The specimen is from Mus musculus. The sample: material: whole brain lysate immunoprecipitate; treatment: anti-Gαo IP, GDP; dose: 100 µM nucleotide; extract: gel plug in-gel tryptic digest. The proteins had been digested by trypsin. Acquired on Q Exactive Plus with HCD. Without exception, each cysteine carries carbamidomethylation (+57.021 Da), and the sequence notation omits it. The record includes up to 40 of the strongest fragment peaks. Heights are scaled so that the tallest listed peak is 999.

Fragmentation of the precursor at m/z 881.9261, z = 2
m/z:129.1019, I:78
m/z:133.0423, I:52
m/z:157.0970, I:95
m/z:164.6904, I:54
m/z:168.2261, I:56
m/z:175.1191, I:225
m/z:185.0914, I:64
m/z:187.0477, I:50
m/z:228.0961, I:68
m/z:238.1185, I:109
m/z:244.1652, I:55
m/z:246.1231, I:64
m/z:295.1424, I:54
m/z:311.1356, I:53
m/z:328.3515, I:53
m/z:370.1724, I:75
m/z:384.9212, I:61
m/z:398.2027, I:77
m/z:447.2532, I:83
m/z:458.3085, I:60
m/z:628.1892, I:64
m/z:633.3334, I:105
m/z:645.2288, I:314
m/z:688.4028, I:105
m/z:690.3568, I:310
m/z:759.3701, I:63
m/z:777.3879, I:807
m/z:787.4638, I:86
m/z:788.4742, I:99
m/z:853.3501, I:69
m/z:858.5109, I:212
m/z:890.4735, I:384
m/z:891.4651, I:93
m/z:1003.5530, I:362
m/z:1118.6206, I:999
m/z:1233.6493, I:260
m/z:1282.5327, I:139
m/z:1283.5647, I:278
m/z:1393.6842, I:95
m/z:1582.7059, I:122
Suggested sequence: PSANCDPYAVTEAIVR
Assignment confidence: 0.99
Not ruled out: none
Formula: C75H119N21O26S
Calculated monoisotopic mass: 1761.8356 Da
Explained intensity: 48%
Observed mass: 1761.838 Da
Stretches of unproven order: P1-S2, A3-N4, P7-Y8, T11-E12, A13-V15
Labelled peaks: y1 at 175.1191, y4 at 458.3085, y6 at 688.4028, y7 at 787.4638, y8 at 858.5109, y10 at 1118.6206, y11 at 1233.6493, y12 at 1393.6842, b2 at 185.0914, b4 at 370.1724, b6 at 645.2288, y9-H2O at 1003.5530, b3-H2O at 238.1185, a2 at 157.0970, C(cam) immonium at 133.0423